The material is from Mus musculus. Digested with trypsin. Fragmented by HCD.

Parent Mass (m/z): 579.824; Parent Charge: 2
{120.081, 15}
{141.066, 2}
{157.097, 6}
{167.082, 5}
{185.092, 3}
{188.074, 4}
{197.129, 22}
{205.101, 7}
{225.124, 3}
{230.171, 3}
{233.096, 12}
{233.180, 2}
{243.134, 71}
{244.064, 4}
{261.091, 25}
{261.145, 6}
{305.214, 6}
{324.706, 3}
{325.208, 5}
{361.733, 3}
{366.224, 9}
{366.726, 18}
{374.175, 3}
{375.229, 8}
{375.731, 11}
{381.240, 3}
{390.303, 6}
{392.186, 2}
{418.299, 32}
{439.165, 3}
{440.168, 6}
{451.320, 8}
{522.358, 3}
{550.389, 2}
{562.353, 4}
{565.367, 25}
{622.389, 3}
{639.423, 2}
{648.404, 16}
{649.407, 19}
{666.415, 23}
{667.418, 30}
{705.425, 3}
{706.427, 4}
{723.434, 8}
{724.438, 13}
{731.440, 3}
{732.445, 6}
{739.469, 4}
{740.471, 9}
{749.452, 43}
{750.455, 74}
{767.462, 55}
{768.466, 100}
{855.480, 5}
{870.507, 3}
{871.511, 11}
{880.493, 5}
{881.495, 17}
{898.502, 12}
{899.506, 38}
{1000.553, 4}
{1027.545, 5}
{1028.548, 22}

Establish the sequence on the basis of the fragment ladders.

The precursor appears at m/z 579.824 with charge 2+; its neutral mass is 1157.633 Da.

b series, read from the N-terminus, starting from a proton (1.007):
b1 418.299: +417.292 = L/I with the terminal +304.21
b2 565.367: +147.068 = F
b3 666.415: +101.048 = T
b4 767.462: +101.047 = T
b5 898.502: +131.040 = M
b6 1027.545: +129.043 = E
From the final b ion to the whole peptide (MH+ minus water): 113.09 = L/I

matched_peptide = [+304.2071]-LFTTMEL; calculated_mass = 1157.633 Da. Caveat: nothing in these steps tells L from I.

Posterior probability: 99%
Peak annotations: 120.081 (immonium F) | 243.134 (y2-H2O) | 261.145 (y2) | 305.214 (cleaved tag) | 374.175 (y3-H2O) | 390.303 (a1) | 392.186 (y3) | 418.299 (b1) | 565.367 (b2) | 648.404 (b3-H2O) | 666.415 (b3) | 739.469 (a4) | 749.452 (b4-H2O) | 767.462 (b4) | 870.507 (a5) | 880.493 (b5-H2O) | 898.502 (b5) | 1027.545 (b6)